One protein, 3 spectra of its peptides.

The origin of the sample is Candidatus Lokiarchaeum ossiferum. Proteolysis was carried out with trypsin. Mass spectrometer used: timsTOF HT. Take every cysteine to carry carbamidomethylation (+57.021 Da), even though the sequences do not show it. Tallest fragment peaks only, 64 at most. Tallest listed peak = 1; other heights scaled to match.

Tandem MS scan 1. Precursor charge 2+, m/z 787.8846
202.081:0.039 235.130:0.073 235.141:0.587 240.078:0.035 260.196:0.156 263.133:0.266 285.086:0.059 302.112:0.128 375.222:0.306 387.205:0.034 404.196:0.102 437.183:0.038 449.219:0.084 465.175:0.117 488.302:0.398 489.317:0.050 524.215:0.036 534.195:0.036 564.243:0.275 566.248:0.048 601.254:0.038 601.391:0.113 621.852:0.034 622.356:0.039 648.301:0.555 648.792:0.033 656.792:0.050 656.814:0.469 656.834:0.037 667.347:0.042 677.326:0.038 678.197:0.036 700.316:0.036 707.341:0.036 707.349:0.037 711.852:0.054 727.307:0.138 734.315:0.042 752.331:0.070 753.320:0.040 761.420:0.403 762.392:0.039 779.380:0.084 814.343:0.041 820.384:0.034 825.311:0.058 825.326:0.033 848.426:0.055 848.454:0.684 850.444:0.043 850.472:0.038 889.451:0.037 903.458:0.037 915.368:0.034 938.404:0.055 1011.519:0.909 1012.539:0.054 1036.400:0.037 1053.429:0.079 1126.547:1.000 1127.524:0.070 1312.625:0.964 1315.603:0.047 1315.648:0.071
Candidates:
#1 YVWDYSCLLDLK | high
Annotation:
235.14 → a2
260.20 → y2
302.11 → internal-WD
375.22 → y3
387.21 → internal-CLL
449.22 → b3
465.18 → internal-WDY
488.30 → y4
524.22 → internal-YSCL
564.24 → b4
601.39 → y5
648.30 → y10-NH3++
656.81 → y10++
727.31 → b5
761.42 → y6
814.34 → b6
848.45 → y7
1011.52 → y8
1126.55 → y9
1312.63 → y10

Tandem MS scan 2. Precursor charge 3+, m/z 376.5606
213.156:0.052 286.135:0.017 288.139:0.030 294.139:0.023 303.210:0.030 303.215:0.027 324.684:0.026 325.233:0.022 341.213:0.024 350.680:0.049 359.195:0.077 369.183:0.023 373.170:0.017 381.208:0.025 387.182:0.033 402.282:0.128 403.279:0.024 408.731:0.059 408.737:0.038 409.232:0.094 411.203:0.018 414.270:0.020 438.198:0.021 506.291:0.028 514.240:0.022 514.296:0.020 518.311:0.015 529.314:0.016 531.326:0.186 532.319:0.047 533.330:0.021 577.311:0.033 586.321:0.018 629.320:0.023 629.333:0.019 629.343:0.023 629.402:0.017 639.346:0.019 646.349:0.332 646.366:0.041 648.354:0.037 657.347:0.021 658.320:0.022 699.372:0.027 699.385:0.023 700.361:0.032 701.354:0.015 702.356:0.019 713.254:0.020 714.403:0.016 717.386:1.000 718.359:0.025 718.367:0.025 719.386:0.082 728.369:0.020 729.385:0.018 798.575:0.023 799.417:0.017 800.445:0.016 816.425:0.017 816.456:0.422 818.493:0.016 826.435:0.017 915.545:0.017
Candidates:
#1 VLVVADEVKR | high
Annotation:
213.16 → b2
303.22 → y2
350.68 → y6-NH3++
359.20 → y6++
402.28 → y3
408.73 → y7++
506.29 → y9-NH3++
514.30 → y4-NH3
531.33 → y4
629.32 → y5-NH3
646.35 → y5
699.37 → y6-H2O
700.36 → y6-NH3
717.39 → y6
816.46 → y7

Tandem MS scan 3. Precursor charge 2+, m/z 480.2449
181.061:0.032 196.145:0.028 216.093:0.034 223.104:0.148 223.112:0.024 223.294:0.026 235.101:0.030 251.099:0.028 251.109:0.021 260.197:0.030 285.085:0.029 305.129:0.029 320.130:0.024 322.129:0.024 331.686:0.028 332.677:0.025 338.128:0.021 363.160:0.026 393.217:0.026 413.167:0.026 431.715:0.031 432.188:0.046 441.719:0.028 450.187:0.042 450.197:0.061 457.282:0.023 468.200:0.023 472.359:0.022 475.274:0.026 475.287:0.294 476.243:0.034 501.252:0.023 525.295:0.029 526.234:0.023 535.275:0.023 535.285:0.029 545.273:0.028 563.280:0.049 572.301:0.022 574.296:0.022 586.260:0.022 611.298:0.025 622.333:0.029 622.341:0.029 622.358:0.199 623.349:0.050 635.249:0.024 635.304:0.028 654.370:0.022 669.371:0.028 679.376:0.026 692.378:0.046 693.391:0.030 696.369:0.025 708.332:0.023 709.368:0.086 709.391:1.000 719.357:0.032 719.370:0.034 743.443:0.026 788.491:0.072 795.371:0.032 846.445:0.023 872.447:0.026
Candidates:
#1 SYSFSQLK | high
Annotation:
223.10 → a2
251.10 → b2
260.20 → y2
320.13 → b3-H2O
450.20 → internal-SFSQ
457.28 → y4-H2O
475.29 → y4
622.36 → y5
709.39 → y6
795.37 → b7-H2O
872.45 → y7

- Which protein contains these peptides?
  Acetate--CoA ligase (NEF87_005086, A0ABY6HZQ2).

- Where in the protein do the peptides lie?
  SYSFSQLK (112-119), VLVVADEVKR (187-196), YVWDYSCLLDLK (293-304).

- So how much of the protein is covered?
  Together they cover 30 out of 672 residues (4%).